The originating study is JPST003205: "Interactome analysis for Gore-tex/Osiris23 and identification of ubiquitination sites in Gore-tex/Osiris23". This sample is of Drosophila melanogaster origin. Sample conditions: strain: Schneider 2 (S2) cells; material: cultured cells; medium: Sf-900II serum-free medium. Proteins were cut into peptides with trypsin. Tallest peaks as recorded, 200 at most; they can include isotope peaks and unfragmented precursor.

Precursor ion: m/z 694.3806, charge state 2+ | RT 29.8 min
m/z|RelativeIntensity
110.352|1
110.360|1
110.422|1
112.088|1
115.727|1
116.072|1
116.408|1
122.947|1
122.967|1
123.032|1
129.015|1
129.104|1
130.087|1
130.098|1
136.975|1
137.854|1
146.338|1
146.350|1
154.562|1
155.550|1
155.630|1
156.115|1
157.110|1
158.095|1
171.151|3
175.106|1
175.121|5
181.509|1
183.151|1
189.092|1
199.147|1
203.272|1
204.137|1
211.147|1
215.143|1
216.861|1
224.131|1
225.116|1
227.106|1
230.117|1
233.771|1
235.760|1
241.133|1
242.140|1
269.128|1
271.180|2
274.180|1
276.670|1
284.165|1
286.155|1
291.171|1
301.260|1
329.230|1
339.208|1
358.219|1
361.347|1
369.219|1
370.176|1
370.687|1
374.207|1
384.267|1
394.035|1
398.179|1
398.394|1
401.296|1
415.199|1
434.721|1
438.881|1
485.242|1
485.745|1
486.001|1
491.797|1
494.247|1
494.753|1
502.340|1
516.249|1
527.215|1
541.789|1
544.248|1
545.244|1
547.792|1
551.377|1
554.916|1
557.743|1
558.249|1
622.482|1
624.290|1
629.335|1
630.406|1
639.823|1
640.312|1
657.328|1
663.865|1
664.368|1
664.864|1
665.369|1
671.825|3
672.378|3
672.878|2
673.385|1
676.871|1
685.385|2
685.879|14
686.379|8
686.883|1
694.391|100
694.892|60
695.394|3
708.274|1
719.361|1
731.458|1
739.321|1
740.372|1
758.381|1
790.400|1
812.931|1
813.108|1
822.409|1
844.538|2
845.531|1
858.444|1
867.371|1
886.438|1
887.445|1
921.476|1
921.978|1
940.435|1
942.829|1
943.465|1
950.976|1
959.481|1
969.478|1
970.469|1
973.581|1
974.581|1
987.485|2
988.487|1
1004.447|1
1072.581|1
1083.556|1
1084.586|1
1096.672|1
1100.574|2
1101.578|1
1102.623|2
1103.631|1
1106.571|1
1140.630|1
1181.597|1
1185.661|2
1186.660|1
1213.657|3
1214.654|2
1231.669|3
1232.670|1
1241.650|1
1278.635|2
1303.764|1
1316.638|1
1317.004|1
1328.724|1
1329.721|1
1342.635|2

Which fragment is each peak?
immonium R-NH3 (112.088); y1-H2O (157.110); y1-NH3 (158.095); y1 (175.121); internal LT (215.143); internal TQ (230.117); b2-NH3 (269.128); y2-NH3 (271.180); b2 (286.155); b6-H2O++ (370.687); y3-NH3 (384.267); y3 (401.296); b3 (415.199); b7-H2O++ (434.721); b8-H2O++ (485.242); b8-H2O++ isotope (485.745); b8++ (494.247); b8++ isotope (494.753); y4 (502.340); a4 (516.249); b4-NH3 (527.215); b9-H2O++ (541.789); b4 (544.248); a5 (629.335); y5 (630.406); b5 (657.328); parent-H2O++ (685.385); parent-NH3++ (685.879); parent-NH3++ isotope (686.379); parent-NH3++ 2nd isotope (686.883); parent++ (694.391); parent++ isotope (694.892); parent++ 2nd isotope (695.394); b6-H2O (740.372); b6 (758.381); y7 (844.538); a7 (858.444); b7 (886.438); b7 isotope (887.445); b8-H2O (969.478); b8-NH3 (970.469); y8 (973.581); y8 isotope (974.581); b8 (987.485); b8 isotope (988.487); a9 (1072.581); b9-NH3 (1083.556); b9 (1100.574); b9 isotope (1101.578); y9 (1102.623); y9 isotope (1103.631); a10 (1185.661); a10 isotope (1186.660); b10 (1213.657); b10 isotope (1214.654); y10 (1231.669); y10 isotope (1232.670)

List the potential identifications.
{"REEELTQTLLR": "99%"}

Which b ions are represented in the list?
b2, b3, b4, b5, b6, b7, b8, b9 and b10.

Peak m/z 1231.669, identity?
Peak at m/z 1231.669, assigned y10: the last 10 residues (EEELTQTLLR), charge 1+.